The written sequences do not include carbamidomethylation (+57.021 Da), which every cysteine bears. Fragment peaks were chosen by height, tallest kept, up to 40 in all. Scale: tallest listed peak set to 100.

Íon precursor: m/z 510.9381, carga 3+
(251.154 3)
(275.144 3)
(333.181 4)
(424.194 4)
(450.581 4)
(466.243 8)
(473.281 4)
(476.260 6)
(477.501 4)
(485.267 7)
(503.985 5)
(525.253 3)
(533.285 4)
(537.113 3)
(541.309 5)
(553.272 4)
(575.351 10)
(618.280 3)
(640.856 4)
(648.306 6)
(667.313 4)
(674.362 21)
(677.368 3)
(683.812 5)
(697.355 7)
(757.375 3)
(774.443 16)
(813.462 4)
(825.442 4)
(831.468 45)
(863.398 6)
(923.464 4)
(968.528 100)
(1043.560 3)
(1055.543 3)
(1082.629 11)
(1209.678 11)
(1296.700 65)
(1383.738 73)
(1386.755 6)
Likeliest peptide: FSSGAIHGSLTQGIR
Confidence: 0.99
Close rivals: -
Chemical formula: C66H107N21O21
Mass error: -1.7 ppm
Matched intensity: 68%
Protein: ATP-dependent RNA helicase DeaD (SAMN05444388_110135, A0A1M5SU20)
Order taken from the database: G4-A5, S9-T11, Q12-R15
Peaks accounted for: 473.28 [y4]; 774.44 [y7]; 831.47 [y8]; 968.53 [y9]; 541.31 [y10²⁺]; 1209.68 [y12]; 1296.70 [y13]; 1383.74 [y14]; 757.38 [b8]; 813.46 [y8-H2O]; 476.26 [y9-NH3²⁺]

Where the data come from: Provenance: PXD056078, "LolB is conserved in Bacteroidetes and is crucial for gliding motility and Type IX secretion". Sample organism: Flavobacterium johnsoniae. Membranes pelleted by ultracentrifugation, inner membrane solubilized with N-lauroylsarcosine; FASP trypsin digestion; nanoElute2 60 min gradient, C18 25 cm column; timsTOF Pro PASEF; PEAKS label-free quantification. The proteins had been digested by trypsin. Data were collected on timsTOF Pro.